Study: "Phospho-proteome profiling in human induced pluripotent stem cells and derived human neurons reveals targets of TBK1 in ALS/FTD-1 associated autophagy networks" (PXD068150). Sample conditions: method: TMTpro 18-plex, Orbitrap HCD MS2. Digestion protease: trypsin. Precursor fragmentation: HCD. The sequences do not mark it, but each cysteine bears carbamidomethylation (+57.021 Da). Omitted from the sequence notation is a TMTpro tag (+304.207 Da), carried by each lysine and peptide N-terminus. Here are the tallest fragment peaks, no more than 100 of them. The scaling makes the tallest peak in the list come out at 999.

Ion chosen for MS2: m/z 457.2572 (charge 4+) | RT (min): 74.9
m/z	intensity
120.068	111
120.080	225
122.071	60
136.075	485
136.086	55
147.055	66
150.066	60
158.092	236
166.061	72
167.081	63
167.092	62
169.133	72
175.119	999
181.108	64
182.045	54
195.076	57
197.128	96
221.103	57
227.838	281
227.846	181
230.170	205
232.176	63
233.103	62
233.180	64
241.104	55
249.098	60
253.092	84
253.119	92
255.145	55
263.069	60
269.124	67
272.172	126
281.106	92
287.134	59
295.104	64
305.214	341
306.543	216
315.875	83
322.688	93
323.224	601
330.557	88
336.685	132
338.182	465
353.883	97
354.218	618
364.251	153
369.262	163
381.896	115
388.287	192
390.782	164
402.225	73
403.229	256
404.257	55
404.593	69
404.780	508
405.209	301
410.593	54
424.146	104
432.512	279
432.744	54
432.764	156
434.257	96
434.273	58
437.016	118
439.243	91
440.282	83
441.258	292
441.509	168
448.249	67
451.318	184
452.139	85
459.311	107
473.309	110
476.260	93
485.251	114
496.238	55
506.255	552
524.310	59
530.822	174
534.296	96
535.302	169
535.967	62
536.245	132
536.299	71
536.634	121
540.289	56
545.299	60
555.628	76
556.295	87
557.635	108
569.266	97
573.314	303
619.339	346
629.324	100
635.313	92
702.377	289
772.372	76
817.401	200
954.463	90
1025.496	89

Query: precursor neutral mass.
From (m/z − 1.00728) × 4 we get 1825.000 Da.

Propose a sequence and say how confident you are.
KAHDM(+15.99)ITTER
Conf.: 99%

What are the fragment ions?
158.092 y(1)-NH3+; 175.119 y(1)+; 287.134 y(2)-NH3+; 305.214 cleaved tag; 315.875 b(3)+++; 354.218 b(4)+++; 369.262 b(1)++; 403.229 b(5)+++; 404.780 b(2)++; 405.209 y(3)+; 441.258 precursor-CH4SO++++; 441.509 precursor-CH4SO++++ M+1; 473.309 b(3)++; 506.255 y(4)+; 530.822 b(4)++; 536.245 y(9)-H2O++; 619.339 y(5)+; 702.377 y(6)-CH4SO+; 817.401 y(7)-CH4SO+; 954.463 y(8)-CH4SO+; 1025.496 y(9)-CH4SO+

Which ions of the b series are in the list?
b1, b2, b3, b4 and b5.